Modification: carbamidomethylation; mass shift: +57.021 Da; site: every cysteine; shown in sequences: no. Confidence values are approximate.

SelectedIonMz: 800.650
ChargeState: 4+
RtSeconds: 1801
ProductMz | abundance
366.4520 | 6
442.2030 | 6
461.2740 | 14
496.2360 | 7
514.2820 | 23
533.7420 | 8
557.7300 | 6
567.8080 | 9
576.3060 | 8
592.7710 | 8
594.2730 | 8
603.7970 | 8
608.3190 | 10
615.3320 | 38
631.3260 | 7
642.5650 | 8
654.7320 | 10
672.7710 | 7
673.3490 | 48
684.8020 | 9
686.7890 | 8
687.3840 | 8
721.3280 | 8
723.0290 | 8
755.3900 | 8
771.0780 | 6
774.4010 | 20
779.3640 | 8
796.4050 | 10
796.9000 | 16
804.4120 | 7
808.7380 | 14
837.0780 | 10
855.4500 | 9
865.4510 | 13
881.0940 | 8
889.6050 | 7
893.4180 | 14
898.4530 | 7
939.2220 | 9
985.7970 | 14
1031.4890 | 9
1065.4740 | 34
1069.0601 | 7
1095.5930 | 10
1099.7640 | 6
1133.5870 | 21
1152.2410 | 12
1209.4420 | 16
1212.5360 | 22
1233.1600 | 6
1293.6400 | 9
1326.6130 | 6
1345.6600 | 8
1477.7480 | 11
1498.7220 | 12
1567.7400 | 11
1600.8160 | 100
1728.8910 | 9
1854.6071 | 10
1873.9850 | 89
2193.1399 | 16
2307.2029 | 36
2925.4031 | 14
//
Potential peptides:
1. RM(ox)PITYDN(deam)GFLFIHTDKPVYTPDQSVK: 65%
2. RMP(ox)ITYDN(deam)GFLFIHTDKPVYTPDQSVK: 20%
Protein: Complement C5 (C5, P01031)
Residues: 116-142
Taxon: Homo sapiens
Ion assignments for the first candidate:
- 461.2740: y4
- 576.3060: y5 +D
- 673.3490: y6 +P
- 774.4010: y7 +T
- 1133.5870: y10 +PVY
- 1477.7480: y13 +TDK
- 2307.2029: y20
- 514.2820: b4
- 615.3320: b5 +T
- 893.4180: b7 +YD
- 1065.4740: b9 +N(deam)G
- 1212.5360: b10 +F
- 855.4500: y15-H2O++
- 1567.7400: b13-H2O
- 796.4050: precursor-NH3++++

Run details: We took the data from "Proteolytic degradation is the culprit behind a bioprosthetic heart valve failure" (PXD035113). Sample origin: Homo sapiens. The digest was prepared with trypsin. Run on maXis.